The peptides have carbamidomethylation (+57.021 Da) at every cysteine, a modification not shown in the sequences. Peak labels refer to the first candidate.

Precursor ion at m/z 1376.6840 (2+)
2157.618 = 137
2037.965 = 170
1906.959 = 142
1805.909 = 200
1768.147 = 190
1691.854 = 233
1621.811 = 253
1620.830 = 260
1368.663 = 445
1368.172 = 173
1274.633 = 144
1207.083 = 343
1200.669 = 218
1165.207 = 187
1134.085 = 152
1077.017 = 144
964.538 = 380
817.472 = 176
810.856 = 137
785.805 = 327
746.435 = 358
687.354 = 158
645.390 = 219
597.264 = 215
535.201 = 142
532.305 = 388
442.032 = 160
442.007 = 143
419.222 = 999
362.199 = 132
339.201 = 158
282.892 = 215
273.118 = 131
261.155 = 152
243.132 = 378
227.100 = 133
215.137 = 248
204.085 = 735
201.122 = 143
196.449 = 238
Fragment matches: y3 +GGK 261.155, y4 +T 362.199, y5 +G 419.222, y6 +I 532.305, y7 +L 645.390, y8 +T 746.435, y9 +A 817.472, y10 +F 964.538, y12 +HV 1200.669, y16 1620.830, y17 +A 1691.854, y18 +N 1805.909, y19 +T 1906.959, b2 +LE 243.132, a2 215.137, precursor-NH3 2+ 1368.172, internal VT 201.122, internal TGN 273.118, precursor-NH3 2+ 13C 1368.663
Shortlist:
#1 LEVTTGNMTNAGTFDHVFATLIGTGGK - 0.99
Molecular formula: C120H190N32O40S
Calculated mass: 2751.3538 Da
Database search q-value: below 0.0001

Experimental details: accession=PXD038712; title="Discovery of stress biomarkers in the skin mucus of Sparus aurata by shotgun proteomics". The sample comes from Sparus aurata. Sample details: material: skin mucus; treatment: hypoxia. Enzymatic digestion was performed using trypsin. Data were collected on Q Exactive.